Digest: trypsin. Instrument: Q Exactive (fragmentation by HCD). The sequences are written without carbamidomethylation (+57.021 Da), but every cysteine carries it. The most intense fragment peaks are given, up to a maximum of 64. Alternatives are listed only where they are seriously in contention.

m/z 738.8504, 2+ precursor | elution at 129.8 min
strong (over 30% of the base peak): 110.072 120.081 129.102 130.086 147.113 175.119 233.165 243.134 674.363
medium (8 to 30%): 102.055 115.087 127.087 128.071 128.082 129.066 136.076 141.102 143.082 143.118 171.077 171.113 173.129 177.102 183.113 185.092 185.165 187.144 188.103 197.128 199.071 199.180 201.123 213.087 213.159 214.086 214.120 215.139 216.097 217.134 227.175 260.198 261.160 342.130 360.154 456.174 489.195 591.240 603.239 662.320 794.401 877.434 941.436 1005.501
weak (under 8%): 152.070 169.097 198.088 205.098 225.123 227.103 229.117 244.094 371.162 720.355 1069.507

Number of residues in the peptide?
Residues: 11.

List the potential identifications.
LFM[Oxidation]QM[Oxidation]NEQYLK - near certain

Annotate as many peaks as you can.
imm E = 102.06, imm F = 120.08, y1-H2O = 129.10, y1-NH3 = 130.09, imm Y = 136.08, y1 = 147.11, a2 = 233.17, y2 = 260.20, b2 = 261.16, y6 = 794.40, y7 = 941.44, y8-CH4SO = 1005.50, y8 = 1069.51

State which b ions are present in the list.
b2.

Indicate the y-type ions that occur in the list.
y1, y2, y6, y7 and y8.

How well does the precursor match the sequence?
Expected m/z 738.8467; deviation +5.0 ppm.

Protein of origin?
Carboxypeptidase (CTSA, H0Z6V7), residues 365 to 375.